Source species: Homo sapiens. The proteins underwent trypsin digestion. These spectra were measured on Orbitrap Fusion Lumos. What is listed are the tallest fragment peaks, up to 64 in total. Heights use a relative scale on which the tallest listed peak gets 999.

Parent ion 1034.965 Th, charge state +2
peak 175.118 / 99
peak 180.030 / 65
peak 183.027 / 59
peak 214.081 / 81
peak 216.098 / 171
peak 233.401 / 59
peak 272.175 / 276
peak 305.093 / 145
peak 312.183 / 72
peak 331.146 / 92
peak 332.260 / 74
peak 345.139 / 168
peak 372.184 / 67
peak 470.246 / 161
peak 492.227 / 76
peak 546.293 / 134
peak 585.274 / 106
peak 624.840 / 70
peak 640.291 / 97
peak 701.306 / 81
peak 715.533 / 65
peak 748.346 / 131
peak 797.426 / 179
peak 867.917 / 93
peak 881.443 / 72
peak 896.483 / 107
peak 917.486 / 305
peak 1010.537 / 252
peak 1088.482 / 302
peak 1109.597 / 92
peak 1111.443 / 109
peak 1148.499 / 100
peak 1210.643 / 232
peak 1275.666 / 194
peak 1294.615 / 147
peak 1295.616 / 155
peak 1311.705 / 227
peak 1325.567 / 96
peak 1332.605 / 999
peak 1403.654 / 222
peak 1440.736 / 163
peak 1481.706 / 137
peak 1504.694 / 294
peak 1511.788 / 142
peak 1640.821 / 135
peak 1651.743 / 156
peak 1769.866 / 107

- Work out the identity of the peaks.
  175.118 y1, 546.293 y4, 748.346 y6, 1088.482 y9, 1332.605 y11, 1403.654 y12, 1504.694 y13, 1651.743 y14, 305.093 b3

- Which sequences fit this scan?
  SC[Carbamidomethyl]GLFTAPFPQDSDELER
Reliability: very high, 99%
Next best: -
Probable co-eluting peptide: WIQEAETTVNVLVDASHR, charge 2, m/z 1034.53; its peaks: 470.246 y4, 585.274 y5, 797.426 y7, 1010.537 y9, 1311.705 y12, 1440.736 y13, 1511.788 y14, 1640.821 y15